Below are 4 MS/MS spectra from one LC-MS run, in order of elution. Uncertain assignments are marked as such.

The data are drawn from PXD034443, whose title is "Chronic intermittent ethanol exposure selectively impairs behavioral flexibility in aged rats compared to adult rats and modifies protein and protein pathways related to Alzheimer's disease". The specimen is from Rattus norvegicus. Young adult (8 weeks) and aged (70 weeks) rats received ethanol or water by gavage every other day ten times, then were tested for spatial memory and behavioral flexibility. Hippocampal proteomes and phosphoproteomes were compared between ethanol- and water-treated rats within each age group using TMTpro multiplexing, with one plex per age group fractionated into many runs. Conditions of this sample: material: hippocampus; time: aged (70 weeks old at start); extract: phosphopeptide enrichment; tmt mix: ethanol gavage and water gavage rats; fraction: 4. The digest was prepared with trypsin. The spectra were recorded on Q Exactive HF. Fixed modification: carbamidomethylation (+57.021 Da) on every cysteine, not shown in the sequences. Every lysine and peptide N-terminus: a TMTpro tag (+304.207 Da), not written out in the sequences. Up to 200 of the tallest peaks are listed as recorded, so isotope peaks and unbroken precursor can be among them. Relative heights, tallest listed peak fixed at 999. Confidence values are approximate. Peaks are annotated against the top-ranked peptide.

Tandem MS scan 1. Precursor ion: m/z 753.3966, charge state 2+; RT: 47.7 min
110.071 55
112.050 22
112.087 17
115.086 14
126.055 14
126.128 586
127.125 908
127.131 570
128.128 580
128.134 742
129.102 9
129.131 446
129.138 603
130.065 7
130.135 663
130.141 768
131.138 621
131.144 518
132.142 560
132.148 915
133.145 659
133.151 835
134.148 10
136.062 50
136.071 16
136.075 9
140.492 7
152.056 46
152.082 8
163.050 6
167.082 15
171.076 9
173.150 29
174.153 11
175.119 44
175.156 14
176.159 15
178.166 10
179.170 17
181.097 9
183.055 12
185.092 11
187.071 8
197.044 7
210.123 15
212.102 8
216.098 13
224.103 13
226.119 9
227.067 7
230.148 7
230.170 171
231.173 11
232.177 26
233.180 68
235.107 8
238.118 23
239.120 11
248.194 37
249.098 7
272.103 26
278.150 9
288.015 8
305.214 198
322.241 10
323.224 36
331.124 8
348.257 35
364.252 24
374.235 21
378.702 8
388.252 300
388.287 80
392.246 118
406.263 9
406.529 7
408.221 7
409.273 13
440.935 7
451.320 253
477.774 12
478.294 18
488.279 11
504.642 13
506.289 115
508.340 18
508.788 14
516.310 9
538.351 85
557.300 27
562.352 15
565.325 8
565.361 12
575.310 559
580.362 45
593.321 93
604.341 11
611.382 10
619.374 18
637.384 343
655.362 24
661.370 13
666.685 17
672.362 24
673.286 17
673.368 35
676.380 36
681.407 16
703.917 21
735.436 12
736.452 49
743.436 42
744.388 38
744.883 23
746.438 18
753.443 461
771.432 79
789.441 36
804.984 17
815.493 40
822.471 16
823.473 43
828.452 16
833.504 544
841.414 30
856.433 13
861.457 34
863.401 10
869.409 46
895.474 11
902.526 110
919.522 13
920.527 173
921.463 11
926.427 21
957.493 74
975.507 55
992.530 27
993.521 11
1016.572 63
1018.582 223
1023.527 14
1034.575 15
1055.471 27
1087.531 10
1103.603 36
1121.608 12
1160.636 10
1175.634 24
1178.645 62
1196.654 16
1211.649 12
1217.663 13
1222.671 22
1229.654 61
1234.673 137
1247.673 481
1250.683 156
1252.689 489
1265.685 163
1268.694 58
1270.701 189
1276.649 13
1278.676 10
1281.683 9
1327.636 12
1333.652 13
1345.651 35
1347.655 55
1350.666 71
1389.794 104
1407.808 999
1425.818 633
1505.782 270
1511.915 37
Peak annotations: y(1) +K = 451.32 | y(2) +E = 580.36 | y(3) +G = 637.38 | y(4) +V = 736.45 | y(5) +P = 833.50 | b(1) +S = 392.25 | b(2) +N = 506.29 | b(3) +S[+79.9663] = 673.29 | b(5) +PV = 869.41 | b(6) +G = 926.43 | b(7) +E = 1055.47 | y(2)-H2O = 562.35 | y(3)-H2O = 619.37 | y(5)-H2O = 815.49 | y(6)-H3PO4 = 902.53 | y(7)-H3PO4 = 1016.57 | y(7)-H3PO4²⁺ = 508.79 | b(2)-H2O = 488.28 | b(3)-H3PO4 = 575.31 | b(4)-H3PO4 = 672.36 | b(5)-H3PO4 = 771.43 | b(6)-H3PO4 = 828.45 | b(7)-H3PO4 = 957.49 | a(1) = 364.25 | a(2) = 478.29 | a(5) = 841.41 | prec-H2O²⁺ = 744.39 | prec = 1505.78 | cleaved tag = 305.21 | reporter = 126.13 | reporter = 127.13 | reporter = 127.13 | reporter = 128.13 | reporter = 128.13 | reporter = 129.13 | reporter = 129.14 | reporter = 130.14 | reporter = 130.14 | reporter = 131.14 | reporter = 131.14 | reporter = 132.14 | reporter = 132.15 | reporter = 133.15 | reporter = 133.15 | reporter = 134.15 | prec-H2O²⁺ isotope = 744.88
Best match: SNS[+79.9663]PVGEK
Confidence in the match: 0.99
Modifications: phosphorylation on S3
Taxon: Rattus norvegicus

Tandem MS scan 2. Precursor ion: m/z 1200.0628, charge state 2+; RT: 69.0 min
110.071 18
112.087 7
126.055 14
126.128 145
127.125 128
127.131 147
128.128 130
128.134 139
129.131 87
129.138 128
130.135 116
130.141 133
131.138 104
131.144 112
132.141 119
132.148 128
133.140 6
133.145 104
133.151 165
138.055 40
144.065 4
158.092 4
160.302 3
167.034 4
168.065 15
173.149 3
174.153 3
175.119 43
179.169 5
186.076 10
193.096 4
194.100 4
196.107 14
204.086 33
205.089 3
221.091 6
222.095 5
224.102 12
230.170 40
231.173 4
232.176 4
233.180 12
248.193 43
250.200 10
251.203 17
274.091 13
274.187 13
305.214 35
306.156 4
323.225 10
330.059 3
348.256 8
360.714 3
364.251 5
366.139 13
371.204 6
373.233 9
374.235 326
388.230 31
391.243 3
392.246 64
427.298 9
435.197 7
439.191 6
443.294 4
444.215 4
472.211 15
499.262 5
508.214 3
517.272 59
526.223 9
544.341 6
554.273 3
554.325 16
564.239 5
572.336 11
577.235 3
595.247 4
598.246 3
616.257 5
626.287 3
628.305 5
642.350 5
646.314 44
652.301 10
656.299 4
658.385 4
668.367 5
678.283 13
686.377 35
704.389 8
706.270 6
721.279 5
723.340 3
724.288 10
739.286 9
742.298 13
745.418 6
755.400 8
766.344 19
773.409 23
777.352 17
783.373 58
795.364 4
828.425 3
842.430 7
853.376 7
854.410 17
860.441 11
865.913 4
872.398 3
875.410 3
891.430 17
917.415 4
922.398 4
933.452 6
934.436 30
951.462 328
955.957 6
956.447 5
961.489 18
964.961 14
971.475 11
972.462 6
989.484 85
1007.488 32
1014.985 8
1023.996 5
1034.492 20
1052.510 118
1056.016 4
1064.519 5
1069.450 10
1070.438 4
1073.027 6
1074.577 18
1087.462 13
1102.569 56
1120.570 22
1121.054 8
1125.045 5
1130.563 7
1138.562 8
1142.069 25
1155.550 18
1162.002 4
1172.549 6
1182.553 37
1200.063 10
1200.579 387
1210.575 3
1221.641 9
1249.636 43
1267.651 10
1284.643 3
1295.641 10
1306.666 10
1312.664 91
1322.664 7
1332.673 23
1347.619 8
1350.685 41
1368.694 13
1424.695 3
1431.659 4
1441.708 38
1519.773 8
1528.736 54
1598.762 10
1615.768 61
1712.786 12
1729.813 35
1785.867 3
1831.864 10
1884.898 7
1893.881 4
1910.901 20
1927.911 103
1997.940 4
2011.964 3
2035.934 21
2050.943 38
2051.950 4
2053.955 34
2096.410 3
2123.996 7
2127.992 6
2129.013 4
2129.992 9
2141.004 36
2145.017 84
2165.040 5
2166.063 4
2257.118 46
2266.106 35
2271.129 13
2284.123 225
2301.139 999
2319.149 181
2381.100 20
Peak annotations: y(1) +R = 175.12 | y(2) +V = 274.19 | y(3) +N = 388.23 | y(4) +E = 517.27 | y(5) +E = 646.31 | y(6) +H = 783.37 | y(7) +A = 854.41 | y(8) +P = 951.46 | y(9) +T = 1052.51 | y(11) +IF = 1312.66 | y(12) +E = 1441.71 | y(13) +S = 1528.74 | y(14) +S = 1615.77 | y(15) +N = 1729.81 | y(17) +PT = 1927.91 | b(1) +S[+79.9663] = 472.21 | b(7) = 1087.46 | b(9) +IF = 1347.62 | y(1)-NH3 = 158.09 | y(3)-NH3 = 371.20 | y(4)-H2O = 499.26 | y(5)-H2O = 628.31 | y(8)-H2O = 933.45 | y(8)-NH3 = 934.44 | y(9)-H2O = 1034.49 | y(11)-NH3 = 1295.64 | y(15)-NH3 = 1712.79 | y(17)-NH3 = 1910.90 | b(3)-H3PO4 = 572.34 | b(3)-H2O = 652.30 | b(4)-H3PO4 = 686.38 | b(4)-H2O = 766.34 | b(5)-H3PO4 = 773.41 | b(5)-H2O = 853.38 | b(6)-H3PO4 = 860.44 | b(7)-H3PO4 = 989.48 | b(7)-H2O = 1069.45 | b(7)-NH3 = 1070.44 | b(8)-H3PO4 = 1102.57 | b(9)-H3PO4 = 1249.64 | b(10)-H3PO4 = 1350.69 | b(13)-H3PO4²⁺ = 828.43 | a(1) = 444.22 | prec²⁺ = 1200.06 | PAH internal = 306.16 | PAHE internal = 435.20 | PAHEE internal = 564.24 | PTNSSE internal = 616.26 | PAHEEN internal = 678.28 | immonium H = 110.07 | immonium R-NH3 = 112.09 | cleaved tag = 305.21 | reporter = 126.13 | reporter = 127.13 | reporter = 127.13 | reporter = 128.13 | reporter = 128.13 | reporter = 129.13 | reporter = 129.14 | reporter = 130.14 | reporter = 130.14 | reporter = 131.14 | reporter = 131.14 | reporter = 132.14 | reporter = 132.15 | reporter = 133.14 | reporter = 133.15 | reporter = 133.15
Best match: S[+79.9663]PTNSSEIFTPAHEENVR
Confidence in the match: 0.99
Modifications: phosphorylation on S1

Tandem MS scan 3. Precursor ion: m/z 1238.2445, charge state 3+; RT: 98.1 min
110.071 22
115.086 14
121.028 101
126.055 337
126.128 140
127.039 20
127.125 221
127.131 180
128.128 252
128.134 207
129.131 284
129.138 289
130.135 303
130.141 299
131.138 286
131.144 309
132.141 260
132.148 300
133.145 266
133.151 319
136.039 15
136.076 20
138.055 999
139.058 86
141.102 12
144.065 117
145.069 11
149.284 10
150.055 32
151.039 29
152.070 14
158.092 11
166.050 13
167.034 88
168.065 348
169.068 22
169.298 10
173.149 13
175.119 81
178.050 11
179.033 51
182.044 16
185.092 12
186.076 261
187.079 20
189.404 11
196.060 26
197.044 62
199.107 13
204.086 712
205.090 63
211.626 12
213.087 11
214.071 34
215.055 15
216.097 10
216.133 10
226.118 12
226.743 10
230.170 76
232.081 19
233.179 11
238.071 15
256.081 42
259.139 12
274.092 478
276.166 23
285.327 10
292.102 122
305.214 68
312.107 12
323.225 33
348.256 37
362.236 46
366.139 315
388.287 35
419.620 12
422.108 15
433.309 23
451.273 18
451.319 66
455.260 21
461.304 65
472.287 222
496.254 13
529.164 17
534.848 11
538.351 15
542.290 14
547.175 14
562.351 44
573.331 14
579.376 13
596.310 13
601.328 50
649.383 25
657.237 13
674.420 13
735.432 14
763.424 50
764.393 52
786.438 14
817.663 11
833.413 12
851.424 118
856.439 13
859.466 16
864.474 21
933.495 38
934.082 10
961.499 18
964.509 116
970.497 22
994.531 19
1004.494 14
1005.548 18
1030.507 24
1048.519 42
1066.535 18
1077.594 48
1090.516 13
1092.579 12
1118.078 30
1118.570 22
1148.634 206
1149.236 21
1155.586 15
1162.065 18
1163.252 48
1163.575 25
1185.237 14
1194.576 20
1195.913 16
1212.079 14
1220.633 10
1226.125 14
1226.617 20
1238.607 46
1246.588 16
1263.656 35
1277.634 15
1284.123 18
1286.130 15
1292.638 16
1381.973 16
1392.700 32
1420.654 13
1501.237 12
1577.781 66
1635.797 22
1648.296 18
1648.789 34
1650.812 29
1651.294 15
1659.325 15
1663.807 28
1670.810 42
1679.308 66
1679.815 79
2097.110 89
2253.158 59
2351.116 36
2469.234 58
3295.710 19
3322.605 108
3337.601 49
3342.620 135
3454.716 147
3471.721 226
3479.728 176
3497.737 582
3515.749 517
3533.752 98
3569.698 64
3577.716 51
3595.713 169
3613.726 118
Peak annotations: y(1) +R = 175.12 | y(2) +T = 276.17 | y(4) +PV = 472.29 | y(5) +E = 601.33 | y(6) +Y = 764.39 | y(7) +S = 851.42 | y(8) +L = 964.51 | y(9) +I = 1077.59 | y(10) +A = 1148.63 | y(11) +D = 1263.66 | y(12) +E = 1392.70 | y(14) +GQ = 1577.78 | y(15)²⁺ +K = 1005.55 | y(16) +S = 2097.11 | y(20)²⁺ = 1284.12 | b(1) +G = 362.24 | b(2) +V = 461.30 | b(3) +T = 562.35 | b(4) +S = 649.38 | b(5) +N = 763.42 | b(6) +T = 864.47 | y(1)-NH3 = 158.09 | y(2)-NH3 = 259.14 | y(4)-NH3 = 455.26 | y(7)-H2O = 833.41 | y(18)-H3PO4 = 2253.16 | y(20)-H3PO4 = 2469.23 | y(21)-H3PO4²⁺ = 1292.64 | b(7)-H3PO4 = 933.50 | b(8)-H3PO4 = 1048.52 | a(2) = 433.31 | a(5) = 735.43 | immonium Y = 136.08 | cleaved tag = 305.21 | reporter = 126.13 | reporter = 127.13 | reporter = 127.13 | reporter = 128.13 | reporter = 128.13 | reporter = 129.13 | reporter = 129.14 | reporter = 130.14 | reporter = 130.14 | reporter = 131.14 | reporter = 131.14 | reporter = 132.14 | reporter = 132.15 | reporter = 133.15 | reporter = 133.15
Best match: GVTSNTS[+79.9663]DSESS[+79.9663]SKGQEDAILSYEPVTR
Confidence in the match: 0.50
Other possibilities: GVTSNTS[+79.9663]DSES[+79.9663]SSKGQEDAILSYEPVTR, 0.25; GVTSNTS[+79.9663]DSESSS[+79.9663]KGQEDAILSYEPVTR, 0.10; GVTSNTS[+79.9663]DS[+79.9663]ESSSKGQEDAILSYEPVTR, 0.10
The site of the modification is ambiguous.
Taxon: Rattus norvegicus

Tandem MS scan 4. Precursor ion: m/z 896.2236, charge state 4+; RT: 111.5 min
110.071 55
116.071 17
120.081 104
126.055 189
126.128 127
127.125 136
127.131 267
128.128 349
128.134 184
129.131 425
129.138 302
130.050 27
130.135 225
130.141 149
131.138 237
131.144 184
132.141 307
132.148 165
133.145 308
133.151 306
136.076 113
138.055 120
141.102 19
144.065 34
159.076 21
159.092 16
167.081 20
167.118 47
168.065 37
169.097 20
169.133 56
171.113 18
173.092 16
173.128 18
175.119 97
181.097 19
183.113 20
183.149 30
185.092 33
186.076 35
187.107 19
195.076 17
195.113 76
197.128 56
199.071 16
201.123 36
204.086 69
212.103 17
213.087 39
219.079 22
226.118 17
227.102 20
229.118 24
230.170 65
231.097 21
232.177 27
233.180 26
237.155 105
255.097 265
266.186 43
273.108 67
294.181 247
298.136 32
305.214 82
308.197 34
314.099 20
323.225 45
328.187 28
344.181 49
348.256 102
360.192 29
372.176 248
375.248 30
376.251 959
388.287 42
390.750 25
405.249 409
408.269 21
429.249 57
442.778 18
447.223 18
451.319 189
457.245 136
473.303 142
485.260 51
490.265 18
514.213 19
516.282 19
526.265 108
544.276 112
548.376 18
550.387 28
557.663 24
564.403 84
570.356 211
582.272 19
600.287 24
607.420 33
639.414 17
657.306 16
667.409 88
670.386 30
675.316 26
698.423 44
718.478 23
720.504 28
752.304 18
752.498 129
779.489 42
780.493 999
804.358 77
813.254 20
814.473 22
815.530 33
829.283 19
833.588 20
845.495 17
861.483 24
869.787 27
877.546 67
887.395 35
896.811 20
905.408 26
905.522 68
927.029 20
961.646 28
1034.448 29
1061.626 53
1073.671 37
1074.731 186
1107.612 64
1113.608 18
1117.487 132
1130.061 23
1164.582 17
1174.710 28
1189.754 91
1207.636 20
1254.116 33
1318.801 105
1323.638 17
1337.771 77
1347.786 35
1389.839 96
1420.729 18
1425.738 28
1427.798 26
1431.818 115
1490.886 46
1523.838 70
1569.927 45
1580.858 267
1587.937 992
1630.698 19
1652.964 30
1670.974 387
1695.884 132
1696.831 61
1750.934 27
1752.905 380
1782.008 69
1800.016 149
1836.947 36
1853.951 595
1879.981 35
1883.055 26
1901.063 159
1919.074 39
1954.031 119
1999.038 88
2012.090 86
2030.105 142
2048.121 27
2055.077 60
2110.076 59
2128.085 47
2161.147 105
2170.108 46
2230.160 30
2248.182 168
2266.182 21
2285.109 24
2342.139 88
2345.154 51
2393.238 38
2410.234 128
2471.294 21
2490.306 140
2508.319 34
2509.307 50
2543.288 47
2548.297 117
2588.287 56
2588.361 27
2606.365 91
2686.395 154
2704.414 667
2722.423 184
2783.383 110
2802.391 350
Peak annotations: y(1) +R = 175.12 | y(2) +K = 607.42 | y(3) +L = 720.50 | y(4) +L = 833.59 | y(5) +Q = 961.65 | y(6) +I = 1074.73 | y(7) +D = 1189.75 | y(8) +E = 1318.80 | y(9) +A = 1389.84 | y(10) +T = 1490.89 | y(11) +P = 1587.94 | y(14) +TET[+79.9663] = 1999.04 | y(15) +E = 2128.09 | y(16)²⁺ +M = 1130.06 | y(21) = 2802.39 | b(1) +A = 376.25 | b(2) +P = 473.30 | b(3) +P = 570.36 | b(4) +P = 667.41 | b(5) +L = 780.49 | b(6) +P = 877.55 | b(8) +PV = 1073.67 | y(11)-H2O = 1569.93 | y(12)-H3PO4 = 1670.97 | y(12)-H2O = 1750.93 | y(13)-H3PO4 = 1800.02 | y(13)-H2O = 1879.98 | y(14)-H3PO4 = 1901.06 | y(15)-H3PO4 = 2030.11 | y(15)-H2O = 2110.08 | y(16)-H3PO4 = 2161.15 | y(17)-H3PO4 = 2248.18 | y(17)-H2O²⁺ = 1164.58 | y(21)-H3PO4 = 2704.41 | b(25)-NH3²⁺ = 1695.88 | a(1) = 348.26 | a(4) = 639.41 | a(5) = 752.50 | PP-CO internal = 167.12 | PV-CO internal = 169.13 | TA internal = 173.09 | PP internal = 195.11 | PV internal = 197.13 | DI-CO internal = 201.12 | ET-H2O internal = 213.09 | SM internal = 219.08 | DI internal = 229.12 | ET internal = 231.10 | PPV internal = 294.18 | PPL internal = 308.20 | PVY internal = 360.19 | PPPL internal = 405.25 | PVYS internal = 447.22 | PPVY internal = 457.25 | PTAED internal = 514.21 | PPVYS internal = 544.28 | PPVYSM internal = 675.32 | immonium Y = 136.08 | cleaved tag = 305.21 | reporter = 126.13 | reporter = 127.13 | reporter = 127.13 | reporter = 128.13 | reporter = 128.13 | reporter = 129.13 | reporter = 129.14 | reporter = 130.14 | reporter = 130.14 | reporter = 131.14 | reporter = 131.14 | reporter = 132.14 | reporter = 132.15 | reporter = 133.15 | reporter = 133.15
Best match: APPPLPPVYSMETET[+79.9663]PTAEDIQLLKR
Confidence in the match: 0.98
Modifications: phosphorylation on T15
Taxon: Rattus norvegicus